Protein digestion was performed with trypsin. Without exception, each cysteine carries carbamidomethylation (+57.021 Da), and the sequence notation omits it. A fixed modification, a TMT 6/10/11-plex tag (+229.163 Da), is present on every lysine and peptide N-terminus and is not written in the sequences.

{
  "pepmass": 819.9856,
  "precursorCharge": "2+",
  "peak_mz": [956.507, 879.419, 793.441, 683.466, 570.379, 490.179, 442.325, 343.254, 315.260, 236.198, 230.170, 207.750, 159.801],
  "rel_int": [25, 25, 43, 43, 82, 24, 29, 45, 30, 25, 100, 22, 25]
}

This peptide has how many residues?
Number of residues: 10.

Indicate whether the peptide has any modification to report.
No, none.

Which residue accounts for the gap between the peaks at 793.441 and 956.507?
The gap equals 163.066 and corresponds to tyrosine (Y), which has a residue mass of 163.063.

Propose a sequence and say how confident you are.
1) LVQLYGVCTK (confident, 99%)

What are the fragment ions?
230.170: cleaved tag
315.260: a1+
343.254: b1+
442.325: b2+
570.379: b3+
683.466: b4+
793.441: y5+
956.507: y6+

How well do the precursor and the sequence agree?
m/z (calc) = 819.9863; error = -0.9 ppm.

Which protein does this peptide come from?
Tyrosine-protein kinase BTK (BTK, Q06187), residues 457 to 466.

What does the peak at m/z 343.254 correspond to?
m/z 343.254 = b1+; the first residue (L), charge 1+.

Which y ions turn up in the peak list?
y5 and y6.